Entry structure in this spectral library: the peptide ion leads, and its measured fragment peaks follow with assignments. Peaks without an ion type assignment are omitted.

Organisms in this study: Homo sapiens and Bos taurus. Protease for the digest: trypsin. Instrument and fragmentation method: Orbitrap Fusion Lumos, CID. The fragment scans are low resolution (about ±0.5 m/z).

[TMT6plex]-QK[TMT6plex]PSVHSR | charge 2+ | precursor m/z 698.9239
568.4	49	b6++
612.0	28	b7++
682.3	100	y6
683.3	28	y6 iso1
689.7	43	precursor-H2O++
715.4	25	b2
998.5	18	b5
1039.5	20	y7
1040.4	15	y7 iso1
1222.6	20	b7
1223.6	15	b7 iso1
Est. probability: 98%